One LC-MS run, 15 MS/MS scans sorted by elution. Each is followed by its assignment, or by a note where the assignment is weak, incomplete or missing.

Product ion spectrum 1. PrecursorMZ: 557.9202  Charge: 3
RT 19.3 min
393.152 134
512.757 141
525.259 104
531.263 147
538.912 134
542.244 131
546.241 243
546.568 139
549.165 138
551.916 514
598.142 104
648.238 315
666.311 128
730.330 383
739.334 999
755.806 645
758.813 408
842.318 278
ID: [TMTpro]-GHETTGHTY[Phospho]ER
Conf.: fairly high, 90%
Next best: n/a
Error: +0.8 ppm
Organism: Homo sapiens
Fragment assignments:
* 393.152 = y5^2
* 512.757 = b7^2
* 525.259 = parent-H3PO4^3
* 551.916 = parent-H2O^3
* 648.238 = y4
* 842.318 = y6

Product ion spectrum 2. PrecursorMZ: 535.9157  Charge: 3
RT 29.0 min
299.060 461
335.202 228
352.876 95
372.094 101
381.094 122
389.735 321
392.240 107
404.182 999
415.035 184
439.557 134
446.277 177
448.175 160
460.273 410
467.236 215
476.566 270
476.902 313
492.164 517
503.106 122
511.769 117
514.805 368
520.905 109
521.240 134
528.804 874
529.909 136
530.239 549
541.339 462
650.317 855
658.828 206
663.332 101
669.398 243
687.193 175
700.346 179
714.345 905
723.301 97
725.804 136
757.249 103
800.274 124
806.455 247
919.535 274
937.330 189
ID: [TMTpro]-VHQHIHY[Phospho]QC[Carbamidomethyl]
Conf.: high, 99%
Next best: n/a
Error: +0.5 ppm
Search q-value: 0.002
Organism: Homo sapiens
Fragment assignments:
* 335.202 = b3^2
* 372.094 = int. Y[Phospho]Q
* 381.094 = int. HY[Phospho]
* 460.273 = b5^2
* 528.804 = b6^2
* 529.909 = parent-H2O^3
* 530.239 = parent-NH3^3
* 541.339 = b2
* 650.317 = b7^2
* 669.398 = b3
* 687.193 = y4
* 714.345 = b8^2
* 800.274 = y5
* 806.455 = b4
* 919.535 = b5
* 937.330 = y6

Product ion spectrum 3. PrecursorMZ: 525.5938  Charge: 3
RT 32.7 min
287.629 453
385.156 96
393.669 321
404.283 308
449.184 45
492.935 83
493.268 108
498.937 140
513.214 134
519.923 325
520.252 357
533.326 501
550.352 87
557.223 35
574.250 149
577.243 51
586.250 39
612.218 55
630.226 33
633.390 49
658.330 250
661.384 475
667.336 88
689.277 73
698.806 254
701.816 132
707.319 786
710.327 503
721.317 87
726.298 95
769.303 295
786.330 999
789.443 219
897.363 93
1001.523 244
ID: [TMTpro]-VEQQPDY[Phospho]RR
Conf.: high, 99%
Next best: n/a
Error: +1.3 ppm
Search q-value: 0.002
Organism: Homo sapiens
Fragment assignments:
* 287.629 = y3^2
* 385.156 = y5-NH3^2
* 393.669 = y5^2
* 404.283 = b1
* 449.184 = y6-NH3^2
* 492.935 = parent-H3PO4^3
* 493.268 = parent-H3PO4^3 isotope
* 513.214 = y7-NH3^2
* 519.923 = parent-NH3^3
* 533.326 = b2
* 557.223 = y3-NH3
* 574.250 = y3
* 577.243 = y8-H2O^2
* 586.250 = y8^2
* 612.218 = int. PDY[Phospho]R
* 633.390 = a3
* 661.384 = b3
* 689.277 = y4
* 769.303 = y5-NH3
* 786.330 = y5
* 789.443 = b4
* 897.363 = y6-NH3
* 1001.523 = b6

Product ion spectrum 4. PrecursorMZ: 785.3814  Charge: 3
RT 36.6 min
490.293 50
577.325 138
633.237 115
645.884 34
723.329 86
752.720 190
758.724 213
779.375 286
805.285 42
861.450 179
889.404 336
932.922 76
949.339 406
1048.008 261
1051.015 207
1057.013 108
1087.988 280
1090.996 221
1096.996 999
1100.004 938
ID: [TMTpro]-GQSPPSK[TMTpro]DGSGDY[Phospho]QSR
Conf.: fairly high, 90%
Next best: n/a
Error: +1.1 ppm
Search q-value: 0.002
Organism: Homo sapiens
Fragment assignments:
* 490.293 = b2
* 577.325 = b3
* 633.237 = y4
* 645.884 = b7^2
* 752.720 = parent-H3PO4^3
* 779.375 = parent-H2O^3
* 805.285 = y6
* 861.450 = b12^2
* 889.404 = y13^2
* 932.922 = y14^2
* 949.339 = y8

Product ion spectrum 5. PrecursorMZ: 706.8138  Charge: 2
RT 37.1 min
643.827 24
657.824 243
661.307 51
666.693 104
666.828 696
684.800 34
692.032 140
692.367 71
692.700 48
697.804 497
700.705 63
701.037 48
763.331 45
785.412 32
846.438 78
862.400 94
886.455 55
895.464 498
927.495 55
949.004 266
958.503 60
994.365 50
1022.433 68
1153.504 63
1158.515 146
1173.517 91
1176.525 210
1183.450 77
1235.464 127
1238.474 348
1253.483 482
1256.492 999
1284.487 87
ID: [TMTpro]-NTY[Phospho]VC[Carbamidomethyl]SER
Conf.: high, 98%
Next best: n/a
Error: +0.2 ppm
Organism: Homo sapiens
Fragment assignments:
* 657.824 = parent-H3PO4^2
* 697.804 = parent-H2O^2
* 763.331 = b3
* 862.400 = b4
* 994.365 = y7
* 1022.433 = b5

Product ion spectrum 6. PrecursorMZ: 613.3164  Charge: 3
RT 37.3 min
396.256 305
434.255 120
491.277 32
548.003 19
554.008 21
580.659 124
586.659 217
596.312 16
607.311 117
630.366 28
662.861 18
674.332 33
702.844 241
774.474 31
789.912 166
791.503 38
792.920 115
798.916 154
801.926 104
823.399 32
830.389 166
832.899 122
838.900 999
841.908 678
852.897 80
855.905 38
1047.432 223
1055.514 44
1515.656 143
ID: [TMTpro]-EGPY[Phospho]SEPSK[TMTpro]R
Conf.: fairly high, 90%
Next best: n/a
Error: +0.3 ppm
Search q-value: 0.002
Organism: Homo sapiens
Fragment assignments:
* 396.256 = y4^2
* 434.255 = b1
* 491.277 = b2
* 580.659 = parent-H3PO4^3
* 607.311 = parent-H2O^3
* 674.332 = y8^2
* 702.844 = y9^2
* 774.474 = y4-NH3
* 791.503 = y4
* 1047.432 = b6

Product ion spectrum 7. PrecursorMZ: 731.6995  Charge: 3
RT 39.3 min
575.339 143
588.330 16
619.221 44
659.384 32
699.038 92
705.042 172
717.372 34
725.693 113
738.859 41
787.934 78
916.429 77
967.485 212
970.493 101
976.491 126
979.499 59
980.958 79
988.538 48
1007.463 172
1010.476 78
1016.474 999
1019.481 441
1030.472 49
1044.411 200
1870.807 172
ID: [TMTpro]-GPEEK[TMTpro]PAQESNY[Phospho]R
Conf.: high, 98%
Next best: n/a
Error: +0.3 ppm
Organism: Homo sapiens
Fragment assignments:
* 575.339 = b5^2
* 588.330 = b3
* 619.221 = y4
* 659.384 = b7^2
* 699.038 = parent-H3PO4^3
* 717.372 = b4
* 725.693 = parent-H2O^3
* 738.859 = y9^2
* 787.934 = b9^2
* 916.429 = y12^2
* 1044.411 = y8

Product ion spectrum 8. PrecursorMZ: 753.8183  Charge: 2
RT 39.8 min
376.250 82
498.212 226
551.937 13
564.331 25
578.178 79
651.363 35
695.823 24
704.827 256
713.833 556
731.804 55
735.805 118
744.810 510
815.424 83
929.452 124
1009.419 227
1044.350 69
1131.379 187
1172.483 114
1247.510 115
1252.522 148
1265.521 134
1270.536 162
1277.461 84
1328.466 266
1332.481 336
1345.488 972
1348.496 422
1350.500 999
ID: [TMTpro]-ASTSY[Phospho]DYC[Carbamidomethyl]R
Conf.: medium, 65%
Next best: [TMTpro]-ASTSYDY[Phospho]C[Carbamidomethyl]R [very low, 30%]
Too few site-determining ions to place the modification firmly.
Organism: Homo sapiens
Fragment assignments under the best match:
* 376.250 = b1
* 498.212 = y3
* 564.331 = b3
* 651.363 = b4
* 704.827 = parent-H3PO4^2
* 744.810 = parent-H2O^2
* 1009.419 = b6
* 1044.350 = y7
* 1131.379 = y8
* 1172.483 = b7

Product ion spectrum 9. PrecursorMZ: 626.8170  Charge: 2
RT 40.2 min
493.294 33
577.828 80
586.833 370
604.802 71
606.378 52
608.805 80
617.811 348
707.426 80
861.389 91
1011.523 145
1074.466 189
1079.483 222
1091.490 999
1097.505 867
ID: [TMTpro]-STLTY[Phospho]QR
Conf.: high, 99%
Next best: n/a
Error: +0.7 ppm
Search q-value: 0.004
Organism: Homo sapiens
Fragment assignments:
* 493.294 = b2
* 577.828 = parent-H3PO4^2
* 606.378 = b3
* 617.811 = parent-H2O^2
* 707.426 = b4
* 861.389 = y6

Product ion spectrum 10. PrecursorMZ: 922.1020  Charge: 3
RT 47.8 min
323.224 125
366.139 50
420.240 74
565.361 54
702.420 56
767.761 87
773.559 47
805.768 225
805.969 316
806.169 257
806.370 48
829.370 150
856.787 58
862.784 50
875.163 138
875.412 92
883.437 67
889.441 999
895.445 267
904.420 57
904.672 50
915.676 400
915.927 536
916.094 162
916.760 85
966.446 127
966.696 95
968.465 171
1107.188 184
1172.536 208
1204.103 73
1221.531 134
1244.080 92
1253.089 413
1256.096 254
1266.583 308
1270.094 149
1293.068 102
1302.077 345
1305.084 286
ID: [TMTpro]-DMYDK[TMTpro]EY[Phospho]Y[Phospho]SVHNK[TMTpro]
Conf.: medium, 80%
Next best: anything else [very low, 20%]
Fragment assignments:
* 420.240 = b1
* 565.361 = y2
* 702.420 = y3
* 829.370 = b4
* 889.441 = parent-H3PO4^3
* 916.094 = parent-H2O^3
* 968.465 = y9^2

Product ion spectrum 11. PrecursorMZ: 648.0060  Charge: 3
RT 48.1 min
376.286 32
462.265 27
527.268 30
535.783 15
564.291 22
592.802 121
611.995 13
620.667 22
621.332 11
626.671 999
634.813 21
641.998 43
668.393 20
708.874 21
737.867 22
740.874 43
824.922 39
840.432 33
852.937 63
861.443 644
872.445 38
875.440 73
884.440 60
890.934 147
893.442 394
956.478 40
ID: [TMTpro]-VYTM[Oxidation]GPPREELSSR
Conf.: fairly high, 90%
Next best: n/a
Error: +0.6 ppm
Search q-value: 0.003
Fragment assignments:
* 376.286 = a1
* 462.265 = y4
* 527.268 = y9-NH3^2
* 535.783 = y9^2
* 564.291 = y10^2
* 626.671 = parent-CH4SO^3
* 641.998 = parent-H2O^3
* 668.393 = b3
* 740.874 = b10^2
* 872.445 = b5
* 875.440 = b13-H2O^2
* 884.440 = b13^2
* 956.478 = y8-NH3

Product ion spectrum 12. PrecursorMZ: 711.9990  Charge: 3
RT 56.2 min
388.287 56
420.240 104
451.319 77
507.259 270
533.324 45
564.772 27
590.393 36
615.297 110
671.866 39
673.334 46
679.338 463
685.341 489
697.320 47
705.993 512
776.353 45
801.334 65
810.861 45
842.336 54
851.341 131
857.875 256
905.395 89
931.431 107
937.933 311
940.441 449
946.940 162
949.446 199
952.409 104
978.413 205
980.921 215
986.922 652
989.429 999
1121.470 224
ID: [TMTpro]-DIY[Phospho]ETDYY[Phospho]RK[TMTpro]
Conf.: low, 60%
Next best: [TMTpro]-DIY[Phospho]ETDY[Phospho]YRK[TMTpro] [low, 40%]
Too few site-determining ions to place the modification firmly.
Fragment assignments under the best match:
* 420.240 = b1
* 451.319 = y1
* 507.259 = y4^2
* 533.324 = b2
* 564.772 = y5^2
* 590.393 = y2-NH3
* 615.297 = y6^2
* 679.338 = parent-H3PO4^3
* 705.993 = parent-H2O^3
* 776.353 = b3
* 801.334 = y8^2
* 842.336 = b9^2
* 857.875 = y9^2
* 905.395 = b4
* 1121.470 = b6

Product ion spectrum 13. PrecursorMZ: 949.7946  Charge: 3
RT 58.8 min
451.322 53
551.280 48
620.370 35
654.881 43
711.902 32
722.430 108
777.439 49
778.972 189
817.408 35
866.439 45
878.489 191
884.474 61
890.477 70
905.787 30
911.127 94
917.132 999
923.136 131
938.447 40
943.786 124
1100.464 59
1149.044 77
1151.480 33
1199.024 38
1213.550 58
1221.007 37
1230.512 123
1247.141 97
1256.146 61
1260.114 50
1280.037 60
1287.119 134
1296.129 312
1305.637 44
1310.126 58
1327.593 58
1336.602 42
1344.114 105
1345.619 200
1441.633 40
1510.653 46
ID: [TMTpro]-MDTC[Carbamidomethyl]SSNLNNS[Phospho]IY[Phospho]K[TMTpro]K[TMTpro]
Conf.: high, 99%
Next best: n/a
Error: +1.9 ppm
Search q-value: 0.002
Organism: Homo sapiens
Fragment assignments:
* 451.322 = y1
* 551.280 = b2
* 620.370 = y4^2
* 654.881 = y5-H3PO4^2
* 711.902 = y6-H3PO4^2
* 917.132 = parent-H3PO4^3
* 943.786 = parent-H2O^3
* 1100.464 = b7
* 1149.044 = y13^2
* 1199.024 = b14^2
* 1213.550 = b8
* 1327.593 = b9
* 1441.633 = b10
* 1510.653 = b11-H3PO4

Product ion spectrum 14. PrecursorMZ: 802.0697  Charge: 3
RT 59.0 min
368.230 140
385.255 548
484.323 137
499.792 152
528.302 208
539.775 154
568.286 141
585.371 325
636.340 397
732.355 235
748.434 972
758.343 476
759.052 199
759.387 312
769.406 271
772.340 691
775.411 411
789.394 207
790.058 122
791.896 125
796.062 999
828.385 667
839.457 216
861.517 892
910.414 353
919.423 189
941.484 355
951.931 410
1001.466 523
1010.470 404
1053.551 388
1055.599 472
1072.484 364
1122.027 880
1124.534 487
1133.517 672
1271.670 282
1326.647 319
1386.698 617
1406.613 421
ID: [Acetyl]-SGGK[TMTpro]Y[Phospho]VDSEGHLYTVPIR
Conf.: high, 99%
Next best: n/a
Error: +3.2 ppm
Organism: Homo sapiens
Fragment assignments:
* 368.230 = y3-NH3
* 385.255 = y3
* 484.323 = y4
* 499.792 = y8^2
* 528.302 = y9^2
* 585.371 = y5
* 636.340 = y11^2
* 748.434 = y6
* 759.052 = y17^3
* 759.387 = y17^3 isotope
* 769.406 = parent-H3PO4^3
* 772.340 = b11^2
* 775.411 = int. K[TMTpro]Y[Phospho]V
* 796.062 = parent-H2O^3
* 861.517 = y7
* 910.414 = b13^2
* 919.423 = b5
* 951.931 = b14-H2O^2
* 1001.466 = b6-NH3
* 1010.470 = b15^2
* 1055.599 = y9
* 1133.517 = b7
* 1271.670 = y11
* 1386.698 = y12
* 1406.613 = b10

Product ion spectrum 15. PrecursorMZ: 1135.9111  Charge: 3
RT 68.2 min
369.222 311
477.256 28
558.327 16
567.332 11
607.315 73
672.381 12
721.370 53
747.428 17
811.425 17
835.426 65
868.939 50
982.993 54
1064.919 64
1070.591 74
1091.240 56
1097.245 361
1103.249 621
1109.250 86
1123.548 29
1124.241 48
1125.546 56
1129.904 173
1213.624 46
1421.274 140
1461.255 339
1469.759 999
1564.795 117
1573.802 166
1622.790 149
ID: [TMTpro]-GDK[TMTpro]QVEY[Phospho]LDLDLDSGK[TMTpro]ST[Phospho]PPR
Conf.: low, 60%
Next best: [TMTpro]-GDK[TMTpro]QVEY[Phospho]LDLDLDS[Phospho]GK[TMTpro]STPPR [very low, 15%]; [TMTpro]-GDK[TMTpro]QVEY[Phospho]LDLDLDSGK[TMTpro]S[Phospho]TPPR [very low, 10%]
Too few site-determining ions to place the modification firmly.
Organism: Homo sapiens
Fragment assignments under the best match:
* 369.222 = y3
* 558.327 = y8-H3PO4^2
* 607.315 = y8^2
* 672.381 = y10-H3PO4^2
* 721.370 = y10^2
* 811.425 = b8^2
* 835.426 = y12^2
* 868.939 = b9^2
* 982.993 = b11^2
* 1103.249 = parent-H3PO4^3
* 1129.904 = parent-H2O^3
* 1213.624 = y8

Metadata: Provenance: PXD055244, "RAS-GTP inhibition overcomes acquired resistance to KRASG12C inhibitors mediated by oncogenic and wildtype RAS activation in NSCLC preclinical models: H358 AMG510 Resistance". The sample material stems from Homo sapiens. Sample conditions: strain: NCI-H358; material: cells; mixed: parental and AMG510-resistant cells, untreated or AMG510-treated, 3 replicates each. Protein cleavage by trypsin. Tandem mass spectra were obtained on Q Exactive.